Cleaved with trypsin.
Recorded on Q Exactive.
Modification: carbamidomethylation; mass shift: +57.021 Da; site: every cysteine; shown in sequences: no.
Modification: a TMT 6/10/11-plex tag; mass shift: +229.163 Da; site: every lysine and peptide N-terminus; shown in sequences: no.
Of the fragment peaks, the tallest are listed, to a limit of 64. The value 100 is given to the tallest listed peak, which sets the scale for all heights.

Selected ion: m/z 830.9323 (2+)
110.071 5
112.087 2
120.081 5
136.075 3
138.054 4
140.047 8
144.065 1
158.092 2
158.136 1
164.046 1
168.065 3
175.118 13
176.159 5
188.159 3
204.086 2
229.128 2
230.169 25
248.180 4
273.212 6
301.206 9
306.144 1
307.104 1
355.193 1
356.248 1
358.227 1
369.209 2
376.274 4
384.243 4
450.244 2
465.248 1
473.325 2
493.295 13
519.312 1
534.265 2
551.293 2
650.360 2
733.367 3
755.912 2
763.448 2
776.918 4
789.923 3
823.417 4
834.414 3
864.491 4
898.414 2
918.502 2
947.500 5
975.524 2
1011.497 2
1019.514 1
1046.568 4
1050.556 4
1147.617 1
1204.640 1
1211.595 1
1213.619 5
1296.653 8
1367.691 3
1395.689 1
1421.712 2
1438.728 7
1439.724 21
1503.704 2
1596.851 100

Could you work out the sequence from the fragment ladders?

Since the precursor at m/z 830.9323 has charge 2+, its neutral mass is 1659.850 Da.

y ladder, starting at 19.018 for water plus a proton, read from the C-terminus:
y1 175.118: +156.100 = R
y(n) 450.244: +275.126 = a mass that would fit F + Q
y(n) 551.293: +101.049 = T
y(n) 650.360: +99.067 = V
y(n) 763.448: +113.088 = L/I
y(n) 864.491: +101.043 = T
y(n) 1050.556: +186.065 = a mass that would fit W, or A + D, or E + G
y(n) 1213.619: +163.063 = Y
From the end of the y ladder to the whole peptide (MH+): 447.24 = a mass that would fit A + M(+15.99), or M + S, after taking off the terminal +229.16

With a proton (1.007) as the starting point, the b ladder from the N-terminus reads:
b1 301.206: +300.199 = A with the terminal +229.16
b(n) 898.414: +597.208 = an unassigned stretch
b(n) 1011.497: +113.083 = L/I

Between the cleavages of b 301.206 and y 1213.619, by the precursor mass: 147.04 = M(+15.99)

Result: AM(ox)Y[gap 186.065]TLVT[gap 275.126]R, incomplete where a mass is shown. L = Leu or Ile.

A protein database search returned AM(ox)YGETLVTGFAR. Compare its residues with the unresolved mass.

186.065: GE, 186.064 by calculation
275.126: GFA, 275.127 by calculation
Peptide mass: 1659.849 Da (calculated).

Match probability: 0.99
Annotated peaks:
- 112.087: imm R-NH3
- 120.081: imm F
- 136.075: imm Y
- 158.092: y(1)-NH3
- 175.118: y(1)
- 229.128: y(2)-NH3
- 230.169: cleaved tag
- 273.212: a(1)
- 301.206: b(1)
- 306.144: int(TGF)
- 384.243: b(2)-CH4SO
- 450.244: y(4)
- 534.265: y(5)-NH3
- 551.293: y(5)
- 650.360: y(6)
- 733.367: b(5)-CH4SO
- 763.448: y(7)
- 834.414: b(6)-CH4SO
- 864.491: y(8)
- 898.414: b(6)
- 947.500: b(7)-CH4SO
- 975.524: y(9)-H2O
- 1011.497: b(7)
- 1046.568: b(8)-CH4SO
- 1050.556: y(10)
- 1147.617: b(9)-CH4SO
- 1204.640: b(10)-CH4SO
- 1213.619: y(11)
- 1296.653: y(12)-CH4SO